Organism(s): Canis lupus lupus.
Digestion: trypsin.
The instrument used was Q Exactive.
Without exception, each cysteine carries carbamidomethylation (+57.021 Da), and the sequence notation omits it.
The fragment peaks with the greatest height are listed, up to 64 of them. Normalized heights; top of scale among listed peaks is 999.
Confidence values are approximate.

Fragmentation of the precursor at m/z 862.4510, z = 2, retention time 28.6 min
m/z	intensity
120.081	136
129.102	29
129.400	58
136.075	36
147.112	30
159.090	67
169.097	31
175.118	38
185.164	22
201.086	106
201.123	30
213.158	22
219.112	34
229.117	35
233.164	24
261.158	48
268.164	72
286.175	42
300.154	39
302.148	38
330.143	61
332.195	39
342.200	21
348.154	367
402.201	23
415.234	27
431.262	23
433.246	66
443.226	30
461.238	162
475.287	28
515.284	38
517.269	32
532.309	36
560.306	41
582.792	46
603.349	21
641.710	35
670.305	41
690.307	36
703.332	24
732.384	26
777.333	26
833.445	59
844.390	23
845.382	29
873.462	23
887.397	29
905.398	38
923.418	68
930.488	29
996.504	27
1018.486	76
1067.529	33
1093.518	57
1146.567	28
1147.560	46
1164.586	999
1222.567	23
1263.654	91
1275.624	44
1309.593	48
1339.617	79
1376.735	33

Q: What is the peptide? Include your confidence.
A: EAFLVPAYTEQSQIK [99%]

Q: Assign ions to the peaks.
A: {"y10": 1164.586, "b3": 348.154, "b4": 461.238, "immonium F": 120.081, "b2": 201.086, "y11": 1263.654, "int(VPA)": 268.164, "a4": 433.246, "b3-H2O": 330.143, "y7": 833.445, "int(FL)": 261.158, "y10++": 582.792, "y10-NH3": 1147.560, "b5": 560.306, "int(AFL)": 332.195, "immonium Y": 136.075, "int(PAYTEQ)": 690.307, "a5": 532.309, "int(AF)": 219.112, "y12": 1376.735, "y9": 1067.529, "int(PA)": 169.097, "b4-H2O": 443.226, "y1": 147.112, "y1-H2O": 129.102, "y10-H2O": 1146.567, "y4": 475.287, "y8": 996.504, "y6": 732.384, "int(FL-CO)": 233.164, "int(AFLV)": 431.262, "int(LV)": 213.158, "int(LV-CO)": 185.164, "y5": 603.349}

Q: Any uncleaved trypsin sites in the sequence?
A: None.

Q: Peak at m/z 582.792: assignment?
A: Ion y10++ is the peak at m/z 582.792: the last 10 residues (PAYTEQSQIK), charge 2+.